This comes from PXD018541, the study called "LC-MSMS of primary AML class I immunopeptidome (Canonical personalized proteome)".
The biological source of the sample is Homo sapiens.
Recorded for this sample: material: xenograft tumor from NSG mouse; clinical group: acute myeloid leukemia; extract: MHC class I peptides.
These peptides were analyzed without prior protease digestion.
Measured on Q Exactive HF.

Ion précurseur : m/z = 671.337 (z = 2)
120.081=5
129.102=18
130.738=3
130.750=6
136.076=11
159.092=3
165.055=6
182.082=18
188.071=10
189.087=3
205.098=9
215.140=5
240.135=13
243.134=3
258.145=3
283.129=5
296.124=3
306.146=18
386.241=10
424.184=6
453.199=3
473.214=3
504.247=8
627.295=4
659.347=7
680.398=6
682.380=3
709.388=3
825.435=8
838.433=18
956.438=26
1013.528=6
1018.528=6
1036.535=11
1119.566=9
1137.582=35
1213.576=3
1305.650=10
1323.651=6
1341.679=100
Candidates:
  KEKPPEEPTTW (very strong)
PTMs: none
Theoretical neutral mass: 1340.6612 Da
From protein: WD repeat domain phosphoinositide-interacting protein 2 (WIPI2, Q9Y4P8)
Residues: 281-291
Order taken from the database: P4-E6, P8-T9
Peak annotations:
m/z 205.10: y1
m/z 306.15: y2
m/z 504.25: y4
m/z 956.44: y8
m/z 1213.58: y10
m/z 258.15: b2
m/z 386.24: b3
m/z 709.39: b6
m/z 838.43: b7
m/z 1036.54: b9
m/z 1137.58: b10
m/z 240.14: b2-H2O
m/z 1018.53: b9-H2O
m/z 1119.57: b10-H2O
m/z 1341.68: parent
m/z 453.20: internal PPEE
m/z 159.09: imm. W